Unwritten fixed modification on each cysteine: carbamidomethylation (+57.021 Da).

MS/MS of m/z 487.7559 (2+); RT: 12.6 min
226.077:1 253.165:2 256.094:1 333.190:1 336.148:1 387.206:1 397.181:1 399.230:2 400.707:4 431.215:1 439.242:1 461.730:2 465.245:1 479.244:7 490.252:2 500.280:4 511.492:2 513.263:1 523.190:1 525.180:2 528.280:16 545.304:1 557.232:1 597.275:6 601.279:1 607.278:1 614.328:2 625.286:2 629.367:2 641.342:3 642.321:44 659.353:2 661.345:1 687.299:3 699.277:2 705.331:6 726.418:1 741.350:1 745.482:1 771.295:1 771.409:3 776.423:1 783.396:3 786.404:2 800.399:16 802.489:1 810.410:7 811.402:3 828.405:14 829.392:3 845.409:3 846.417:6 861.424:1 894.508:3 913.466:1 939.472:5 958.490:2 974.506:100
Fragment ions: b2-NH3+ = 253.165; y2+ = 333.190; b3+ = 399.230; y6++ = 431.215; precursor-NH3++ = 479.244; a4+ = 500.280; b4+ = 528.280; a5+ = 614.328; b5-NH3+ = 625.286; b5+ = 642.321; y5-H2O+ = 687.299; y5+ = 705.331; b6+ = 828.405; y6+ = 861.424; precursor+ = 974.506
Potential peptides:
  LREENWK [98%]
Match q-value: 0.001; From protein: DNA polymerase I (polA, A5FJH6); Residues: 888-894; Observed mass: 973.497 Da

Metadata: In terms of species, the sample is from Flavobacterium johnsoniae. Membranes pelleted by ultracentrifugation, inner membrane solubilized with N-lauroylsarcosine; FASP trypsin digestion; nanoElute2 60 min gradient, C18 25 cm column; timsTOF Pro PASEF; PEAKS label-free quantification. Proteolysis was carried out with trypsin. Spectra were acquired on timsTOF Pro.